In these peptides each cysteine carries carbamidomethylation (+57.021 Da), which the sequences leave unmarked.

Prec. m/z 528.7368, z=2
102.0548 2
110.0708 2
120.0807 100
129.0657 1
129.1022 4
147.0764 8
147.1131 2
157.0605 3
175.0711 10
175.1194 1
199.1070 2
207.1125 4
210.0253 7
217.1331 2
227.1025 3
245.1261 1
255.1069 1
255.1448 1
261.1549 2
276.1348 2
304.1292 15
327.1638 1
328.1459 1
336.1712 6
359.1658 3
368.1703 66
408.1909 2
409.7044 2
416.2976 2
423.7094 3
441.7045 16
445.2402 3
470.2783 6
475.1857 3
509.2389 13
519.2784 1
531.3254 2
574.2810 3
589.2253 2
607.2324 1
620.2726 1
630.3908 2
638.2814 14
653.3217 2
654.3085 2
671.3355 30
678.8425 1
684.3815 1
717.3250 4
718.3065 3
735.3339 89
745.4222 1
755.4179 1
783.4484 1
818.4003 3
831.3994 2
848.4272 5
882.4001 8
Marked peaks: immonium F (120.0807), y6 (735.3339), y6++ (368.1703), y6-CH4SO (671.3355), y7++ (441.7045), b3-H2O (304.1292), y5 (638.2814), y4 (509.2389), b2 (175.0711), y7 (882.4001), a2 (147.0764), y6-CH4SO++ (336.1712), y1-H2O (129.1022), y6-H2O (717.3250), int. PETM(ox) (475.1857), y7-CH4SO (818.4003), y6-NH3 (718.3065), int. PE (227.1025), y6-H2O++ (359.1658), b2-H2O (157.0605), y5-CH4SO (574.2810), y4-CH4SO (445.2402), y3 (408.1909), int. PETM(ox)N (589.2253), y2 (261.1549), y1 (147.1131), y7-CH4SO++ (409.7044), int. FP-CO (217.1331), immonium E (102.0548), int. PE-CO (199.1070), int. FP (245.1261), y5-H2O (620.2726)
Plausible peptides:
1) SSFPETM(ox)NK, 99%
PTMs: oxidation on M7 | Calculated monoisotopic mass: 1055.4594 Da | Cleavages seen: 7 of 8 | Protein: Protein LEG1 homolog (LEG1, Q6P5S2) | Protein positions: 177-185 | Precursor neutral mass: 1055.459 Da

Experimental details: The analysed material came from Homo sapiens. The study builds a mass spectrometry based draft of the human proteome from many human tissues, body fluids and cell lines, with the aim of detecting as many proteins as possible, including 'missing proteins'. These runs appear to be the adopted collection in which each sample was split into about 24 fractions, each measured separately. The digest was prepared with trypsin. Frag. method: HCD.